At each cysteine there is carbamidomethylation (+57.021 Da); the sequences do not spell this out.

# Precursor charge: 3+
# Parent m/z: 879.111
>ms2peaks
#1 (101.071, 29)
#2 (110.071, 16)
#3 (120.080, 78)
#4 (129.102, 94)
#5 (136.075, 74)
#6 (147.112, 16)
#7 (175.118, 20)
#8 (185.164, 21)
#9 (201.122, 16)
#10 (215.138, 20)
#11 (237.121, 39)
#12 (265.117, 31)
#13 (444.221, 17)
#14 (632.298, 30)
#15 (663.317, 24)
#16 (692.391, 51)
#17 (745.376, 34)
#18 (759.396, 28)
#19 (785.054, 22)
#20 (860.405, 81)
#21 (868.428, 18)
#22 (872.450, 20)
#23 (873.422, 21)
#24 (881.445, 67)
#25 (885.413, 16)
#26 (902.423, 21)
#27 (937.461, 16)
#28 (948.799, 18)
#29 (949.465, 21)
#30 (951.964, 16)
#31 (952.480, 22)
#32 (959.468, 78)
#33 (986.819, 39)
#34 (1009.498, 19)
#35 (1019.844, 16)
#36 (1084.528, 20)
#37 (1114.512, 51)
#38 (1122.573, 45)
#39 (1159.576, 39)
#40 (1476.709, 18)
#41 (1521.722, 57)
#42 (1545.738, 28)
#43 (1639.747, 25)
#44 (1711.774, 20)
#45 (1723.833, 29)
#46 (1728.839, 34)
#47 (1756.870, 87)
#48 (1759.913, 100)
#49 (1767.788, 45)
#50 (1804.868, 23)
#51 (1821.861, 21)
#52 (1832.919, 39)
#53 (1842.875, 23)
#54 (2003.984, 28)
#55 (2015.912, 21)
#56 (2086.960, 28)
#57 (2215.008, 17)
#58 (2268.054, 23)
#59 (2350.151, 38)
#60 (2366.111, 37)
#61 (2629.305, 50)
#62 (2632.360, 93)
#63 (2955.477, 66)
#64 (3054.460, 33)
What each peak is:
175.118 y1
632.298 y5
745.376 y6
860.405 y7
959.468 y8
1159.576 y10
868.428 y15^2
1476.709 b13
2003.984 b18
1545.738 b14-18
937.461 b17-17^2
1122.573 b20-18^2
873.422 precursor-17^3
101.071 Imm-Q
136.075 Imm-Y
Proposed peptides:
#1 VKLQSTENDYINASLVDIEEAQR (good, 90%)
Calculated monoisotopic mass: 2634.3137 Da | Explained intensity: 25% | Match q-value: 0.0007 | Protein match: Tyrosine-protein phosphatase non-receptor type 2 (Ptpn2, Q06180) | Location: 59-81 | Organism: Mus musculus

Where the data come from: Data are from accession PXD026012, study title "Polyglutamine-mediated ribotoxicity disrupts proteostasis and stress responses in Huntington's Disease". Species listed for the study: Homo sapiens and Mus musculus. Recorded for this sample: method: HCD, Orbitrap MS/MS peak list (MaxQuant). Proteolysis: trypsin. Processing: isotope clusters collapsed and converted to charge 1; other peaks left as measured.